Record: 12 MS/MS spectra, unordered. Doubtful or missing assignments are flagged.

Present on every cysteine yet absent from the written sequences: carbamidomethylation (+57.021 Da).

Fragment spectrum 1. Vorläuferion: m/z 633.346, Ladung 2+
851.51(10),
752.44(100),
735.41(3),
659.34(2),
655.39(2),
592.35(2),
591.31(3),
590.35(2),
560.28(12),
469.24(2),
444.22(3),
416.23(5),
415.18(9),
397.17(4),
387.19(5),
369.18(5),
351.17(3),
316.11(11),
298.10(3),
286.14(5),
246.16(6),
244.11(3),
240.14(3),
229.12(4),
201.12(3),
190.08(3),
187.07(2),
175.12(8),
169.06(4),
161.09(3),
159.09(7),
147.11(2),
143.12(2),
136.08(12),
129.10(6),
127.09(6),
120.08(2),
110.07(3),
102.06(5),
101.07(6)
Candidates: {"EGEVVPPANVVR": 0.99}
Chemical formula: C55H92N16O18 | Monoisotopic mass: 1264.6776 Da | Intensity explained: 63% | Protein: NAD-specific glutamate dehydrogenase (gdhB, Q9HZE0) | Protein's organism: Pseudomonas aeruginosa
Fragment matches: y1 175.12; y6 655.39; y7 752.44; y8 851.51; b2 187.07; b3 316.11; b4 415.18; y7-NH3 735.41; b2-H2O 169.06; b3-H2O 298.10; b4-H2O 397.17; a1 102.06; a4 387.19; int. EV-CO 201.12; int. EV 229.12; int. GEV 286.14

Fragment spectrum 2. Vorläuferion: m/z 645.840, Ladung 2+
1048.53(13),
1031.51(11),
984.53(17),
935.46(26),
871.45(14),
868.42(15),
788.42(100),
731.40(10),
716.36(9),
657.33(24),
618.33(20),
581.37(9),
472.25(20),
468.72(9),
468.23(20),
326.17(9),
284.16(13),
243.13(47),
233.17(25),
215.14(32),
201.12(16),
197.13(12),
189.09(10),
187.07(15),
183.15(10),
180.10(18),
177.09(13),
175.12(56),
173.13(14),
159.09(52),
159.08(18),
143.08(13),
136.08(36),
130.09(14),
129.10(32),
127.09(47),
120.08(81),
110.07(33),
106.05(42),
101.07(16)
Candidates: {"LELM(+15.99)GIENSLR": 0.99}
Chemical formula: C54H95N15O19S | Monoisotopic mass: 1289.6649 Da | Intensity explained: 34% | Protein: Exopolyphosphatase (ppx, Q9S605) | Protein's organism: Pseudomonas aeruginosa
Fragment matches: y1 175.12; y5 618.33; y6 731.40; y7 788.42; y8 935.46; y8^2 468.23; b2 243.13; y4-NH3 472.25; y9-NH3 1031.51; a2 215.14

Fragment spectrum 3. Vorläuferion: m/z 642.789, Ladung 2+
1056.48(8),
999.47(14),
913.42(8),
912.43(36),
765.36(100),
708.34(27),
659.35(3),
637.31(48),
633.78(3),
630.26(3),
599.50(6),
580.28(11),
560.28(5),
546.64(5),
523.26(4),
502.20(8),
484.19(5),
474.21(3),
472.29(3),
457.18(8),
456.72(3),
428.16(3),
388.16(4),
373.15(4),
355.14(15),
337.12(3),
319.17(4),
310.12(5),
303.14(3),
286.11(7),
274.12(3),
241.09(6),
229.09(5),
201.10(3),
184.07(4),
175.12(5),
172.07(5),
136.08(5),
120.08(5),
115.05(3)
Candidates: {"SMPGFM(+15.99)DLASGR": 0.90}
Chemical formula: C53H85N15O18S2 | Monoisotopic mass: 1283.5638 Da | Intensity explained: 39%
Fragment matches: y1 175.12; y3 319.17; y7 765.36; y8 912.43; y8^2 456.72; prec-H2O^2 633.78; immonium F 120.08

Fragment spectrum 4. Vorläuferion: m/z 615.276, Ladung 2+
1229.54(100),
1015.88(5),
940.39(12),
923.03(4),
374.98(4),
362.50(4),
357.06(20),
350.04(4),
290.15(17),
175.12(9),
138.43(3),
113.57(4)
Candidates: {"RGLHCNSDDR": 0.60}
Fragment matches: y1 175.12; y2 290.15; b8 940.39; prec 1229.54

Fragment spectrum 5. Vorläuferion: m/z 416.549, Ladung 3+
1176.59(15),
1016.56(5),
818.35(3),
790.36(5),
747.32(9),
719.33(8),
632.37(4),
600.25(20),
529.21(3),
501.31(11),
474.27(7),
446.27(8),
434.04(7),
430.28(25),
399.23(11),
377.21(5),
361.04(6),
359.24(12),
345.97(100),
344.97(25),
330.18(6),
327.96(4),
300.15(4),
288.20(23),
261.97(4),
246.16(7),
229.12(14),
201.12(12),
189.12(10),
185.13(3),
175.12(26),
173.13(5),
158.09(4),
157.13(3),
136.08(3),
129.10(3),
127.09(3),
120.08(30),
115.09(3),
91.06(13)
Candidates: {"ACRPDFAALAR": 0.99}
Chemical formula: C53H86N18O15S | Monoisotopic mass: 1246.6241 Da | Intensity explained: 39% | Protein: Uncharacterized isomerase PA3578 (PA3578, Q9HY42) | Protein's organism: Pseudomonas aeruginosa
Fragment matches: y1 175.12; y2 246.16; y3 359.24; y4 430.28; y5 501.31; y9 1016.56; y10 1176.59; b5 600.25; b6 747.32; b7 818.35; y1-NH3 158.09; a6 719.33; a7 790.36; int. CRPD 529.21; immonium F 120.08

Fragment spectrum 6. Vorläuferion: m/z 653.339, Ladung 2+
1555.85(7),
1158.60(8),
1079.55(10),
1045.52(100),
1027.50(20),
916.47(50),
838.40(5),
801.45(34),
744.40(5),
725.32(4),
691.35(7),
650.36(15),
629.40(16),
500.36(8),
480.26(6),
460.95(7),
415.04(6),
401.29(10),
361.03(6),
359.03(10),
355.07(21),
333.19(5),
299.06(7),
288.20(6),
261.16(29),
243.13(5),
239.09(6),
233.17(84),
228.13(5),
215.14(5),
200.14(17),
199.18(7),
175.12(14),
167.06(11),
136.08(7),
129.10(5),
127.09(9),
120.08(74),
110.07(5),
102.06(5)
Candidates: {"FLEDGDEVILR": 0.99}
Chemical formula: C58H92N14O20 | Monoisotopic mass: 1304.6612 Da | Intensity explained: 71%
Fragment matches: y1 175.12; y2 288.20; y3 401.29; y4 500.36; y5 629.40; y7 801.45; y8 916.47; y9 1045.52; y10 1158.60; b2 261.16; y9-H2O 1027.50; a2 233.17; int. LE-CO 215.14; int. LE 243.13; immonium E 102.06; immonium F 120.08

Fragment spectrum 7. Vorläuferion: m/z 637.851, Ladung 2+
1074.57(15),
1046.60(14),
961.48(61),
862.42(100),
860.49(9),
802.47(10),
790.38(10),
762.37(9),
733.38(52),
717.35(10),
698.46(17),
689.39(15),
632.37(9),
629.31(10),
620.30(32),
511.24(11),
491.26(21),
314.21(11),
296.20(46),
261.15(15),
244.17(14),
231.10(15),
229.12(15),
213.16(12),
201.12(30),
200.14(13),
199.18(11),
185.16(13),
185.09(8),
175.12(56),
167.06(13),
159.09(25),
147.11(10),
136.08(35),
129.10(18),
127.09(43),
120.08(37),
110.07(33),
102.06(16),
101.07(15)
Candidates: {"LSLVELETQSR": 0.99}
Chemical formula: C54H95N15O20 | Monoisotopic mass: 1273.6878 Da | Intensity explained: 56% | Protein: Transcriptional antiactivator ExsD (exsD, Q9I321) | Protein's organism: Pseudomonas aeruginosa
Fragment matches: y1 175.12; y4 491.26; y5 620.30; y6 733.38; y7 862.42; y8 961.48; y9 1074.57; b2 201.12; b3 314.21; b3-H2O 296.20; int. LV-CO 185.16; int. LV 213.16; int. VE 229.12; int. ET 231.10; immonium Q 101.07; immonium E 102.06

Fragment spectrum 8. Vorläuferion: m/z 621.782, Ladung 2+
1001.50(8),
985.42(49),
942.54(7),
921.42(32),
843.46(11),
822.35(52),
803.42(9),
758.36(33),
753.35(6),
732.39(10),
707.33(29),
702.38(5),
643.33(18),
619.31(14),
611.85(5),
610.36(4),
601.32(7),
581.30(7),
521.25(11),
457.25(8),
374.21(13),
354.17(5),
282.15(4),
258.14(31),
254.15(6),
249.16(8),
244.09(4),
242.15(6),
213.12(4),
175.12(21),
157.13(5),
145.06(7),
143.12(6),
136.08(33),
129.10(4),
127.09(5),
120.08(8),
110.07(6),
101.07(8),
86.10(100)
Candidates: {"SGLYDWM(+15.99)AQR": 0.99}
Chemical formula: C54H79N15O17S | Monoisotopic mass: 1241.5499 Da | Intensity explained: 74% | Protein: Succinate dehydrogenase hydrophobic membrane anchor subunit (sdhD, A0A0C7AF48) | Protein's organism: Pseudomonas aeruginosa
Fragment matches: y1 175.12; y3 374.21; y4 521.25; y5 707.33; y5^2 354.17; y6 822.35; y7 985.42; b2 145.06; b3 258.14; y4-CH4SO 457.25; y5-CH4SO 643.33; y6-CH4SO 758.36; y7-CH4SO 921.42; immonium L/I 86.10; immonium Q 101.07; immonium Y 136.08

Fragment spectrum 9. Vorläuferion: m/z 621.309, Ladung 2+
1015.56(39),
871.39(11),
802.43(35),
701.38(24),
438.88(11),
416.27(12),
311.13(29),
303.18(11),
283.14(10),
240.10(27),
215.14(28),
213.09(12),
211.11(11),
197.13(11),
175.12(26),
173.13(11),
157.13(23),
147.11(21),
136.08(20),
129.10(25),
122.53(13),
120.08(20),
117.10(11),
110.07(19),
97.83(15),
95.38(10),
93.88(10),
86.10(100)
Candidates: {"(-17.03)-QQAETGDILQR": 0.99}
Chemical formula: C51H84N16O20 | Monoisotopic mass: 1240.6048 Da | Intensity explained: 44% | Protein: Transcription termination/antitermination protein NusA (nusA, A0A069Q4E3) | Protein's organism: Pseudomonas aeruginosa
Fragment matches: y1 175.12; y2 303.18; y6 701.38; y7 802.43; b2 240.10; b3 311.13; a3 283.14; immonium L/I 86.10

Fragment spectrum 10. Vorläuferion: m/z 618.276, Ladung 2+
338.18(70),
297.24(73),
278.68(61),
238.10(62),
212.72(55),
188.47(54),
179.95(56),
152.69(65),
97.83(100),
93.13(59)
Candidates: {"HDSSWVEGYR": 0.60}
Fragment matches: y2 338.18

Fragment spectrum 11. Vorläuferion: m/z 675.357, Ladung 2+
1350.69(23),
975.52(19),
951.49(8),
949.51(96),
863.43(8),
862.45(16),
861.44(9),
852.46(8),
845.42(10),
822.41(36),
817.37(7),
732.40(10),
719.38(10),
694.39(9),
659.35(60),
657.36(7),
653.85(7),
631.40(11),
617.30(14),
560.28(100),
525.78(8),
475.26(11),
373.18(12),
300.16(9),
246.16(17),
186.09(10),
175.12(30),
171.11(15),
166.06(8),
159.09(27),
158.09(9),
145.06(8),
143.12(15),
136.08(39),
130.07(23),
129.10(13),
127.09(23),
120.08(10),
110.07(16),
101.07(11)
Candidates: {"LGETPSAGYSLVR": 0.99}
Chemical formula: C59H96N16O20 | Monoisotopic mass: 1348.6987 Da | Intensity explained: 32%
Fragment matches: y1 175.12; y6 694.39; y8 852.46; y9 949.51; y9^2 475.26; y10^2 525.78; b2 171.11; b3 300.16; y1-NH3 158.09; a2 143.12; immonium Y 136.08

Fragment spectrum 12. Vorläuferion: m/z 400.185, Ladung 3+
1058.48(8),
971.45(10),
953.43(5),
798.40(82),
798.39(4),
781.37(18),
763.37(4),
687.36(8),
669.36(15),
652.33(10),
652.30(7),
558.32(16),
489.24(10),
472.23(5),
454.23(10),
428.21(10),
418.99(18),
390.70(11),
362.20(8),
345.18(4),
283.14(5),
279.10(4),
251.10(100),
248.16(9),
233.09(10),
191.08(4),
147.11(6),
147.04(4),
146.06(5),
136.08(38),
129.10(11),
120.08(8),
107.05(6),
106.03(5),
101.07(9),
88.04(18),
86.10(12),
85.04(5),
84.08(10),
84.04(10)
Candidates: {"SSPM(+15.99)TVGDFNK": 0.60}
Fragment matches: y1 147.11; y7^2 390.70; y1-H2O 129.10; y7-NH3 763.37; immonium K-NH3 84.08; immonium D 88.04; immonium F 120.08

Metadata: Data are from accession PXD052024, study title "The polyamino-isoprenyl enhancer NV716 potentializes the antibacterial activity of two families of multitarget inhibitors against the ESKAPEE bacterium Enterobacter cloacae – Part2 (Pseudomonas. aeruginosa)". Sample origin: Pseudomonas aeruginosa BWHPSA046. The protease here was trypsin. Acquisition was done on Q Exactive Plus. Charge deconvolution was applied to those fragments whose charge was readable.